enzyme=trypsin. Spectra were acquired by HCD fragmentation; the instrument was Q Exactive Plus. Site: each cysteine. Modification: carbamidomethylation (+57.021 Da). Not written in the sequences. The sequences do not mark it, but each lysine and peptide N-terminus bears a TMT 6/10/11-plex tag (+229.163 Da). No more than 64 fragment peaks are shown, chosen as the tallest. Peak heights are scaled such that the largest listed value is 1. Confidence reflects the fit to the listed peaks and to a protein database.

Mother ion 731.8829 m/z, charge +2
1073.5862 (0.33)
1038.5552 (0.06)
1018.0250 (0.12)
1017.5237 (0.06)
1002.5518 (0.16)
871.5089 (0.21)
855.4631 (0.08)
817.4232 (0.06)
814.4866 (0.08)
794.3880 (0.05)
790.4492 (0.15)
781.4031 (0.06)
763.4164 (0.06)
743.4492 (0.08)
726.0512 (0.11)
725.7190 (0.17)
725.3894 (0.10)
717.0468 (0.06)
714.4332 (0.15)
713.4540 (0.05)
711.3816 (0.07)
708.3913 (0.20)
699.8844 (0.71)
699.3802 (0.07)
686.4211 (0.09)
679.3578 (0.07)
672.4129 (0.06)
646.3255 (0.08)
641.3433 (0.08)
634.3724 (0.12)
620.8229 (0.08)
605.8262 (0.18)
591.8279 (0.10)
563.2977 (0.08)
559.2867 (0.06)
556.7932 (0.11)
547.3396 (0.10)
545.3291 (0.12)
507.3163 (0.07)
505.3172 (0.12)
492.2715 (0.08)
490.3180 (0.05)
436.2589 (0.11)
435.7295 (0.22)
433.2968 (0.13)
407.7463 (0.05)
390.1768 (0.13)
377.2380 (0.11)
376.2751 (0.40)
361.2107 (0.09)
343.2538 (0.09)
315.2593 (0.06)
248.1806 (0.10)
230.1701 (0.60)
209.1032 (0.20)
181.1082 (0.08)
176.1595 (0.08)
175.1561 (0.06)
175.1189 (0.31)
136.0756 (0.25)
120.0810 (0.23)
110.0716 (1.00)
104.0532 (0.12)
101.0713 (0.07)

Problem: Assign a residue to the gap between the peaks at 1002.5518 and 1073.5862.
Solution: A difference of 71.0344 is observed; it matches alanine (A), residue mass 71.0371.

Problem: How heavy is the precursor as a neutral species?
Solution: Take the m/z, subtract 1.00728, multiply what remains by 2, and you get 1461.751 Da.

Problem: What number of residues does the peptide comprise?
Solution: Residues: 12.

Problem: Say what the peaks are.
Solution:
104.05  imm(M)
110.07  imm(H)
136.08  imm(Y)
230.17  whole tag
315.26  a1
343.25  b1
390.18  y3
605.83  b10(2+)
641.34  b11(2+)
672.41  b4
743.45  b5
814.49  b6
871.51  b7
1002.55  b8
1073.59  b9

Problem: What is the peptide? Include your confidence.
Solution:
#1 LETVAAGMAHAY (very high)

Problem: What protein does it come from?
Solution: NADH-quinone oxidoreductase subunit F (DQK91_11055, A0A6P1ZG62), residues 376 to 387.

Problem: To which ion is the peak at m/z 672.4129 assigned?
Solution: Ion: b4. m/z: 672.4129. Corresponds to the first 4 residues (LETV), charge 1+.